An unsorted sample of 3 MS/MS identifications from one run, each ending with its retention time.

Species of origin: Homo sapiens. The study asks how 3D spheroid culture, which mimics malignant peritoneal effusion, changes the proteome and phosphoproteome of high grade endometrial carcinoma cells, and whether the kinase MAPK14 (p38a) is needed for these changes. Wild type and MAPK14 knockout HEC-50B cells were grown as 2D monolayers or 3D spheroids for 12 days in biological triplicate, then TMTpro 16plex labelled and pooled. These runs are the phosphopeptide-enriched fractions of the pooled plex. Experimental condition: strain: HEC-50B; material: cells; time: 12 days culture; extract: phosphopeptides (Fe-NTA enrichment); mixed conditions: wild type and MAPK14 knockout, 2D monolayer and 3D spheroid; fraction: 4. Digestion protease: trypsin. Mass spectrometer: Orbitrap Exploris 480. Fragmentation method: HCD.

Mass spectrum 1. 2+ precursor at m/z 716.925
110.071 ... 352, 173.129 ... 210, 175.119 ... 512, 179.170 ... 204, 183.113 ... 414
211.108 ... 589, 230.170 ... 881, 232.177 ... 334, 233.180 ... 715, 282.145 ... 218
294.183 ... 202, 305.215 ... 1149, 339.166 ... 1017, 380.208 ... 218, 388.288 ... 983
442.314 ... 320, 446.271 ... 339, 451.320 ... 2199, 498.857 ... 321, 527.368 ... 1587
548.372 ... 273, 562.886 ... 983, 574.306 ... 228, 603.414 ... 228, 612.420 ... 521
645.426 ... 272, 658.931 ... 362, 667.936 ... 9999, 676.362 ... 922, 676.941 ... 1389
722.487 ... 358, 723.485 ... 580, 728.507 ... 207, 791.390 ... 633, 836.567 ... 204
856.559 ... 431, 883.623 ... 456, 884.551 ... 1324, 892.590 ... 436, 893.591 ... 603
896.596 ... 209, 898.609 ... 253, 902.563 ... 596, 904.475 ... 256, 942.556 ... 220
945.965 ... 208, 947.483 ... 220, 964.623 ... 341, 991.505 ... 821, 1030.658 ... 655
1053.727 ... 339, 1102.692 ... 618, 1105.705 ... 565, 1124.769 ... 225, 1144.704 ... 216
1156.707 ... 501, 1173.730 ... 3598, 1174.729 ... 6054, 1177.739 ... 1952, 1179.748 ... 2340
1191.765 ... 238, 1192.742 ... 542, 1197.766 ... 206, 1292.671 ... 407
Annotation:
ion	m/z
precursor-98^2	667.936
y1	451.320
y4^2	527.368
b6-98	884.551
tag ion	305.215
b4-98	339.166
y5^2	562.886
b2-98	211.108
y6^2	612.420
y2	883.623
y4	1053.727
int GLK(+304.21)	603.414
y5	1124.769
b3-98	282.145
Best candidate: (+42.01)-S(+79.97)VAGLK(+304.21)K(+304.21)
Chance of being right: 0.99
RT: 47.9 min

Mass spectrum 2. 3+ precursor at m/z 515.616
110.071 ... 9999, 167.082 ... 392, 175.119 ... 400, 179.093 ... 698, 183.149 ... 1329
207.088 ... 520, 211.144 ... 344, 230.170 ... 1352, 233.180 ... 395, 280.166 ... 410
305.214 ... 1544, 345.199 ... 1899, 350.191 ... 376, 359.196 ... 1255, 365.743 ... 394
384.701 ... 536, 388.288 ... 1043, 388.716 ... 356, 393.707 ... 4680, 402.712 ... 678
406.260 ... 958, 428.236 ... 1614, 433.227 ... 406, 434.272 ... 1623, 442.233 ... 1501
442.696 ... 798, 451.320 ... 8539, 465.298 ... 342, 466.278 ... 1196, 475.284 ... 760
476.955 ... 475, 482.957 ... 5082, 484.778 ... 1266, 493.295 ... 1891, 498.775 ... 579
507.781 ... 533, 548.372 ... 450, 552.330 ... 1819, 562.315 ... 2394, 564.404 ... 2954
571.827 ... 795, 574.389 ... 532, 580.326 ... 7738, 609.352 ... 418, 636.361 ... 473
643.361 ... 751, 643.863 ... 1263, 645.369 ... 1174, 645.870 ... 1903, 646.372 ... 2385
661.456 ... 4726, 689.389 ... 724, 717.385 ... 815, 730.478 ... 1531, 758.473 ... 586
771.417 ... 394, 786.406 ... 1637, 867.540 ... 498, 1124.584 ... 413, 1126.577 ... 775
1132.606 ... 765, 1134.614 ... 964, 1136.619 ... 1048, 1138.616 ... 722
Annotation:
ion	m/z
imm H	110.071
y1	451.320
b3	580.326
precursor-98^3	482.957
y3	661.456
b5-98^2	393.707
y2	564.404
b3-18	562.315
b2	493.295
a3	552.330
b5-98	786.406
y5-98^2	434.272
tag ion	305.214
y4-98	730.478
b6-98^2	442.233
int PI-28	183.149
b4^2	359.196
b1	406.260
b4	717.385
b5^2	442.696
b2-18	475.284
a4	689.389
b7-98^2	498.775
y5-98	867.540
y4-98^2	365.743
b4-18^2	350.191
int PI	211.144
a2	465.298
Best candidate: (+304.21)-TSSHS(+79.97)PIK(+304.21)
Chance of being right: 0.99
RT: 30.4 min

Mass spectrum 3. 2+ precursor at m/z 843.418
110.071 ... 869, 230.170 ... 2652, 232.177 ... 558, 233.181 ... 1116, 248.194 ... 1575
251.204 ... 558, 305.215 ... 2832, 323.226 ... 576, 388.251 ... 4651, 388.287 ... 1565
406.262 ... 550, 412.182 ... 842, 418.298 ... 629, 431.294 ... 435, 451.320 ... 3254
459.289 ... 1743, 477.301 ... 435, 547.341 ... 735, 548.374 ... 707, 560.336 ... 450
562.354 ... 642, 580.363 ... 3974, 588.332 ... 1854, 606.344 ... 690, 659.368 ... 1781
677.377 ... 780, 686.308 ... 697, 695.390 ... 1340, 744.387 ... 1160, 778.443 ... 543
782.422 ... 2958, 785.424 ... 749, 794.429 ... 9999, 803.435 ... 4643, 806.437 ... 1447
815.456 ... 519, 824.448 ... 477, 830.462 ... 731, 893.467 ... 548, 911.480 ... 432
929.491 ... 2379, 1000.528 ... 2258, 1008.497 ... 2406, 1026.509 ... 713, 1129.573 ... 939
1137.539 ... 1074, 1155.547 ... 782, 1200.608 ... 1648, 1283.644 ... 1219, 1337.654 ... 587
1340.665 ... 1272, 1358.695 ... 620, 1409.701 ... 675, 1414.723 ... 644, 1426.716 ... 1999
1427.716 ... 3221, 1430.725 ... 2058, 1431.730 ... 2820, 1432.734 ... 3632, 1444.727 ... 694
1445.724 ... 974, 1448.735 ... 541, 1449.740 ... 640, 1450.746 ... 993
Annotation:
ion	m/z
precursor-98^2	794.429
y2	580.363
y1	451.320
y4	782.422
tag ion	305.215
b7-98	1008.497
y5	929.491
y6	1000.528
b3-98	588.332
b4-98	659.368
b2-98	459.289
y8	1200.608
b5-98	806.437
y3	695.390
b8-98	1137.539
y7	1129.573
y3-18	677.377
b3	686.308
y2-18	562.354
b6-98	893.467
y5-18	911.480
Best candidate: (+304.21)-T(+79.97)AEAFSDEK(+304.21)
Chance of being right: 0.99
RT: 44.1 min